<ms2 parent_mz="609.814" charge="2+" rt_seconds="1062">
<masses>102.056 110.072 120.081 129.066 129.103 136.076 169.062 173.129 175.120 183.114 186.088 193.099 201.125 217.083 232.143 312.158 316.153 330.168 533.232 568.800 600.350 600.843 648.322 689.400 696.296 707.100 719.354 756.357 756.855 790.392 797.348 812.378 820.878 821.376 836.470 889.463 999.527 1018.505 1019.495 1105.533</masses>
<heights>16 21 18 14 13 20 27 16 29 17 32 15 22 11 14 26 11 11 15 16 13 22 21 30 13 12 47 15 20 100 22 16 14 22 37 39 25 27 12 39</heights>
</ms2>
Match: ISEVAANVMER, 99%
Modified residues: none; Elemental formula: C50H87N15O18S; Monoisotopic mass: 1217.6074 Da; Intensity explained: 51%; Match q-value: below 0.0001
Peaks accounted for:
| m/z | ion |
|---|---|
| 175.12 | y1 |
| 648.32 | y5 |
| 719.35 | y6 |
| 790.39 | y7 |
| 889.46 | y8 |
| 1018.51 | y9 |
| 1105.53 | y10 |
| 201.13 | b2 |
| 330.17 | b3 |
| 183.11 | b2-H2O |
| 312.16 | b3-H2O |
| 173.13 | a2 |
| 186.09 | internal AN |
| 217.08 | internal SE |
| 316.15 | internal SEV |
| 102.06 | imm. E |

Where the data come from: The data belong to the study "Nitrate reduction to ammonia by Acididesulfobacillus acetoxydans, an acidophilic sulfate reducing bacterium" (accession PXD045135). Sample organism: Acididesulfobacillus acetoxydans. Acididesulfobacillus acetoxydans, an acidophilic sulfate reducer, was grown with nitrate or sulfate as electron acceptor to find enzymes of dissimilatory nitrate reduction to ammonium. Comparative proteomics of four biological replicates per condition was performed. Experimental condition: strain: DSM 29876; material: cells; medium: anoxic basal medium with glycerol and yeast extract; time: mid-exponential phase; treatment: nitrate as electron acceptor (20 mM nitrate). Peptides were generated by digestion with trypsin. Spectra were acquired by HCD fragmentation; the instrument was Orbitrap Exploris 480.